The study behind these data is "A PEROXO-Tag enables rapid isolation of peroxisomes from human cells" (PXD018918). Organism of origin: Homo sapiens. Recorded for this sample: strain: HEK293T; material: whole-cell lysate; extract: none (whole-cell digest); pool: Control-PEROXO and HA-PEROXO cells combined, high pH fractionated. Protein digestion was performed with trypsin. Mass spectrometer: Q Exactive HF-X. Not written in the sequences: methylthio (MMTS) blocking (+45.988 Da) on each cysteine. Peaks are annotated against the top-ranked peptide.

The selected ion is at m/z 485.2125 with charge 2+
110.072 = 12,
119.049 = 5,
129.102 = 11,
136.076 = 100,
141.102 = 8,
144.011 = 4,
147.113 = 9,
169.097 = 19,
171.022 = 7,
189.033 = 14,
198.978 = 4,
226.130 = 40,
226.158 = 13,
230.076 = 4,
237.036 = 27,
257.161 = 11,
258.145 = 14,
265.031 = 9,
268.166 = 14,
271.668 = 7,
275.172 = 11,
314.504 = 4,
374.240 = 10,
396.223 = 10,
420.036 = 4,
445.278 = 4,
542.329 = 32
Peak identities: 147.113 is y1 +K, 275.172 is y2 +Q, 374.240 is y3 +V, 445.278 is y4 +A, 542.329 is y5 +P, 271.668 is y5²⁺, 265.031 is b2 +DC, 129.102 is y1-H2O, 257.161 is y2-H2O, 258.145 is y2-NH3, 237.036 is a2, 141.102 is PA-CO internal, 169.097 is PA internal, 268.166 is PAV internal, 396.223 is PAVQ internal, 136.076 is Imm-Y
Peptide call: DCYPAVQK, probability 0.99
Chemical formula: C41H64N10O13S2 | Mass error: +0.9 ppm | Intensity explained: 73% | Cleavages seen: 6 of 7 | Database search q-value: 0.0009 | Observed mass: 968.410 Da